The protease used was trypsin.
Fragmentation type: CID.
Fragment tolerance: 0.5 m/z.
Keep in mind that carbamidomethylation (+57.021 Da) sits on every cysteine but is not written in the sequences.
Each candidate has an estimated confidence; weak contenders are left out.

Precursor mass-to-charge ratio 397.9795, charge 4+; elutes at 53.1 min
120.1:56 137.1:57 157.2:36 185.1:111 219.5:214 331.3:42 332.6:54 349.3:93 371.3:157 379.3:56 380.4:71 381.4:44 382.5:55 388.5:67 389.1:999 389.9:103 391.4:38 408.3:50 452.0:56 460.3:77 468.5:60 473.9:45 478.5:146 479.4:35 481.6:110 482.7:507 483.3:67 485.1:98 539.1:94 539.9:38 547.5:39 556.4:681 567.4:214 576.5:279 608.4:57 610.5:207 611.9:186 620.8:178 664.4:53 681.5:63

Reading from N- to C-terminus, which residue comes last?
Residue: lysine (K).

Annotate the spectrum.
120.1: immonium F
331.3: b3-H2O
349.3: b3
460.3: b4-H2O
478.5: b4
479.4: b4 13C
482.7: y7(2+)
485.1: y11(3+)
556.4: y8(2+)
567.4: y4
576.5: b9(2+)
608.4: b5-NH3
611.9: y9-H2O(2+)
620.8: y9(2+)
664.4: y5

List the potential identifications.
#1 K[Label:13C(6)15N(2)]VLEFYHPEFK[Label:13C(6)15N(2)]K[Label:13C(6)15N(2)] | 99%

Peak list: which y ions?
y4, y5, y7, y8, y9 and y11.

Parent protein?
UPF0473 protein NWMN_1516 (NWMN_1516, A6QHF6), residues 33 to 44.